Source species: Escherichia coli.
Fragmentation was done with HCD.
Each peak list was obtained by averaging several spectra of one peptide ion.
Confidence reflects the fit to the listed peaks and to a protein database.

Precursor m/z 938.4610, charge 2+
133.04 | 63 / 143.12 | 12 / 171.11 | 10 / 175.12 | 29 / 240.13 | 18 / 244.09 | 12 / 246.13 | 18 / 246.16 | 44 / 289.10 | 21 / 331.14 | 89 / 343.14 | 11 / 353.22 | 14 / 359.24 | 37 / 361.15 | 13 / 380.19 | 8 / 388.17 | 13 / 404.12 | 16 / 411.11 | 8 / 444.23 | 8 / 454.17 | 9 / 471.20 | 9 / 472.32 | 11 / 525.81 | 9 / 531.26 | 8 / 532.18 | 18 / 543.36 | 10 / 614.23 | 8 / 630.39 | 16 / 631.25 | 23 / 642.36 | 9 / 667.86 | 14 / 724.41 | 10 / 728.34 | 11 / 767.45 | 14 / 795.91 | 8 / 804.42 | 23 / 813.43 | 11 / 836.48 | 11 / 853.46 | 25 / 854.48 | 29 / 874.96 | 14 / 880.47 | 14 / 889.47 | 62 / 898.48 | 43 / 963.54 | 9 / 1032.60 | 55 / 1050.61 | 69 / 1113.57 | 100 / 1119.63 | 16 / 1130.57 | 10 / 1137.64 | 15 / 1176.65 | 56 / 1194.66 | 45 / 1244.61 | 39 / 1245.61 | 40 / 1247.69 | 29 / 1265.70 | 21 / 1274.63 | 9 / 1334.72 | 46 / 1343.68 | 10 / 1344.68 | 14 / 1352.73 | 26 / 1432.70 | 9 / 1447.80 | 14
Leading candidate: GIC(cam)LSAGS(ph)PVSHSALIAR
Est. probability: 0.85
Competing matches: GIC(cam)LS(ph)AGSPVSHSALIAR (confidence 0.10)
Elemental formula: C76H131N24O27PS
Calculated mass: 1874.9074 Da
Explained intensity: 57%
Bond coverage: 14 of 17
Source protein: PEP-dependent dihydroxyacetone kinase, phosphoryl donor subunit DhaM (dhaM, P37349)
Stretches of unproven order: G1-I2, G7-S8, P9-V10
Peak identities for the first candidate: 133.04 is imm. C(cam), 143.12 is a2, 171.11 is b2, 175.12 is y1, 246.16 is y2, 331.14 is b3, 343.14 is C(cam)LS-H2O internal, 359.24 is y3, 361.15 is C(cam)LS internal, 444.23 is b4, 472.32 is y4, 525.81 is y10^2, 531.26 is b5, 543.36 is y5, 630.39 is y6, 667.86 is y14-H3PO4^2, 724.41 is y15-H3PO4^2, 728.34 is b8-H3PO4, 767.45 is y7, 804.42 is y16-H3PO4^2, 836.48 is y8-H2O, 854.48 is y8, 889.47 is parent-H3PO4^2, 1032.60 is y10-H2O, 1050.61 is y10, 1119.63 is y11-H3PO4, 1176.65 is y12-H3PO4, 1247.69 is y13-H3PO4, 1274.63 is y12, 1334.72 is y14-H3PO4, 1432.70 is y14, 1447.80 is y15-H3PO4